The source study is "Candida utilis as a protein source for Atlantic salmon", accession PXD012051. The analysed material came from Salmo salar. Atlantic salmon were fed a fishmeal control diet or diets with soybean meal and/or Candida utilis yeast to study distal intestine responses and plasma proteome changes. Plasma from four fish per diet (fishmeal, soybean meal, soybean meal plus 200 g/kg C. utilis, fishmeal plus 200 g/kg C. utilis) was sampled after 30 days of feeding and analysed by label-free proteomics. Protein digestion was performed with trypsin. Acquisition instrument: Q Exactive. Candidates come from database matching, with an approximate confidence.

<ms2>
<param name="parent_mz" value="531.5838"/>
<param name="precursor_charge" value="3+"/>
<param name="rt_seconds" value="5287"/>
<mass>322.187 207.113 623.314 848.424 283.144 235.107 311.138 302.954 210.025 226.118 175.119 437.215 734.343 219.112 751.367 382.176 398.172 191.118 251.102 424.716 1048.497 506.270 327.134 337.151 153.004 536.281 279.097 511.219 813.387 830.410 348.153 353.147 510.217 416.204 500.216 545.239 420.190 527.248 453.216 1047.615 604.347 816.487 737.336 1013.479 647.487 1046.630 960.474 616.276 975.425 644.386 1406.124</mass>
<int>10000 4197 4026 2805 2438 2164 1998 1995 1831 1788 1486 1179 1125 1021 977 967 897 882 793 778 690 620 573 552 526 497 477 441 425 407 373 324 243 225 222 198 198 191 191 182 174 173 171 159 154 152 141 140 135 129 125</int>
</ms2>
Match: AYYFAEPQSVDFR (prob. 99%)
Formula: C75H101N17O22
Calculated mass: 1591.7307 Da
Mass error: -0.7 ppm
Cleavages seen: 11 of 12
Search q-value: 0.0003
Organism: Salmo salar
Stretches of unproven order: A1-Y2
Fragment annotation:
y(1): 175.119
a(2): 207.113
y(3) 2+: 219.112
int(PQ): 226.118
b(2): 235.107
int(YF-CO): 283.144
int(YF): 311.138
y(2): 322.187
int(YY): 327.134
int(FAE): 348.153
int(YFA): 382.176
b(3): 398.172
y(7)-NH3 2+: 416.204
y(3)-NH3: 420.190
y(7) 2+: 424.716
y(3): 437.215
int(YFAE): 511.219
int(PQSVD): 527.248
y(4): 536.281
b(4): 545.239
b(5): 616.276
y(5): 623.314
y(6)-NH3: 734.343
y(6): 751.367
y(7)-H2O: 830.410
y(7): 848.424
y(9): 1048.497